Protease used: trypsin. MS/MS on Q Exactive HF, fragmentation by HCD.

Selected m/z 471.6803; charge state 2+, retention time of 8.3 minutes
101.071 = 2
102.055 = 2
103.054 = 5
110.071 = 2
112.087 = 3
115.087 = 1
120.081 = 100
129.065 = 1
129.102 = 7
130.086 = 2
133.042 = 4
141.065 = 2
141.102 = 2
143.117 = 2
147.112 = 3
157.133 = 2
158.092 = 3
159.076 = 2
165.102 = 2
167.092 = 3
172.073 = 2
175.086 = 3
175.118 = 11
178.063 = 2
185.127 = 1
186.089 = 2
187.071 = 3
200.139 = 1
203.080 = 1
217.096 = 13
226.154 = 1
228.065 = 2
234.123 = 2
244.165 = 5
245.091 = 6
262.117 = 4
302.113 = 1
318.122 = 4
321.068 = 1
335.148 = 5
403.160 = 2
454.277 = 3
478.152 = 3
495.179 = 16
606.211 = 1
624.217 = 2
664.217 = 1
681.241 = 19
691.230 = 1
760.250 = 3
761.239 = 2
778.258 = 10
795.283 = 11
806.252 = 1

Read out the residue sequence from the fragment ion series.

Precursor (2+) at m/z 471.6803: neutral mass 941.346 Da.

Reading from the C-terminal end, the y series starts at water plus a proton (19.018):
y1 175.118: +156.100 = R
y2 335.148: +160.030 = C(+57.02)
y3 495.179: +160.031 = C(+57.02)
y4 624.217: +129.038 = E
y5 681.241: +57.024 = G
y6 795.283: +114.042 = N
What remains between the final y ion and the whole peptide (MH+)? 147.07 = F

The peptide FNGEC[+57.0215]C[+57.0215]R is the match, with a theoretical mass of 941.348 Da.

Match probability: 99%
Fragment assignments:
| m/z | ion |
|---|---|
| 102.055 | immonium E |
| 112.087 | immonium R-NH3 |
| 120.081 | immonium F |
| 133.042 | immonium C(cam) |
| 158.092 | y(1)-NH3 |
| 159.076 | int(GE-CO) |
| 172.073 | int(NG) |
| 175.118 | y(1) |
| 187.071 | int(GE) |
| 234.123 | a(2) |
| 245.091 | b(2)-NH3 |
| 262.117 | b(2) |
| 302.113 | b(3)-NH3 |
| 318.122 | y(2)-NH3 |
| 321.068 | int(C[+57.0215]C[+57.0215]) |
| 335.148 | y(2) |
| 478.152 | y(3)-NH3 |
| 495.179 | y(3) |
| 606.211 | y(4)-H2O |
| 624.217 | y(4) |
| 664.217 | y(5)-NH3 |
| 681.241 | y(5) |
| 778.258 | y(6)-NH3 |
| 795.283 | y(6) |